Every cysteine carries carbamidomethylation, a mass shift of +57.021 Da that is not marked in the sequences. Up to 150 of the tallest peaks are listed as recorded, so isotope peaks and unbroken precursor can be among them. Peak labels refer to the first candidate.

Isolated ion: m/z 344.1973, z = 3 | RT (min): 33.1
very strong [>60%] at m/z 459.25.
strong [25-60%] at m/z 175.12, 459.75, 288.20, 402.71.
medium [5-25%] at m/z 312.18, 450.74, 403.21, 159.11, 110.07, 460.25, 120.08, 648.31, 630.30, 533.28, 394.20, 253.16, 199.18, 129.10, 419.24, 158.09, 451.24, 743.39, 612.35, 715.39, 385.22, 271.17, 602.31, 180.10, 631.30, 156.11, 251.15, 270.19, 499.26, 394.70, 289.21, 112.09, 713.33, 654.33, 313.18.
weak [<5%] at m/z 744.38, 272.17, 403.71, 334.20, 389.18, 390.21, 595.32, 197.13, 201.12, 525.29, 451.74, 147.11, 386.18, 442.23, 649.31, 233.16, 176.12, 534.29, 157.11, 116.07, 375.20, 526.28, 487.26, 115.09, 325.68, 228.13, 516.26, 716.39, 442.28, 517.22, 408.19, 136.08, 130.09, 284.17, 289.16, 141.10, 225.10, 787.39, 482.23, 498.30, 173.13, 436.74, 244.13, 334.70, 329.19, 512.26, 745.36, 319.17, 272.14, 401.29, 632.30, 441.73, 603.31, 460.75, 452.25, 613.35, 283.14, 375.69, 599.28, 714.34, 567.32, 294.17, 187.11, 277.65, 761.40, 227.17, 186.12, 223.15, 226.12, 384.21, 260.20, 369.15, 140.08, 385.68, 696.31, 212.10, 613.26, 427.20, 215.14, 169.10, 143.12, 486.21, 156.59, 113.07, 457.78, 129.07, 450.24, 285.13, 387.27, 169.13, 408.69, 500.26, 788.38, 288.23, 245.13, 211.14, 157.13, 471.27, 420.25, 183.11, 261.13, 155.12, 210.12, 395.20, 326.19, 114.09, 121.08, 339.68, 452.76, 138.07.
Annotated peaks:
- y1 +R, 175.12
- y2 +L, 288.20
- y3 +M, 419.24
- y3^2+, 210.12
- y4 +N, 533.28
- y5 +D, 648.31
- y6^2+ +R, 402.71
- y7^2+ +L, 459.25
- b2 +LL, 227.17
- b4 +RD, 498.30
- b5 +N, 612.35
- b6 +M, 743.39
- y1-H2O, 157.11
- y1-NH3, 158.09
- y2-H2O, 270.19
- y2-NH3, 271.17
- y4-NH3, 516.26
- y5-H2O, 630.30
- y6-NH3, 787.39
- y6-NH3^2+, 394.20
- y7-H2O^2+, 450.24
- y7-NH3^2+, 450.74
- b5-NH3, 595.32
- a2, 199.18
- a6, 715.39
- int. ML, 245.13
- int. RD, 272.14
- int. LRD, 385.22
- int. LRDN, 499.26
- int. RDNM, 517.22
- imm R-NH3, 112.09
- y1 iso1, 176.12
- y2 iso1, 289.21
- y6-NH3^2+ iso1, 394.70
- y6-NH3^2+ iso2, 395.20
- y6^2+ iso1, 403.21
- y6^2+ iso2, 403.71
- y3 iso1, 420.25
- y7-NH3^2+ iso1, 451.24
- y7-NH3^2+ iso2, 451.74
- y7^2+ iso1, 459.75
- y7^2+ iso2, 460.25
- y7^2+ iso3, 460.75
- y4 iso1, 534.29
- b5 iso1, 613.35
- y5 iso1, 649.31
- a6 iso1, 716.39
- y6-NH3 iso1, 788.38
Call: LLRDNMLR (confidence 0.99)
Calculated mass: 1029.5753 Da | Precursor mass error: -5.1 ppm | Protein: GTP:AMP phosphotransferase AK3, mitochondrial (AK3, Q9UIJ7) | Observed mass: 1029.570 Da | Order not shown by the fragments: none

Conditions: Sample from Homo sapiens. These are HCD spectra.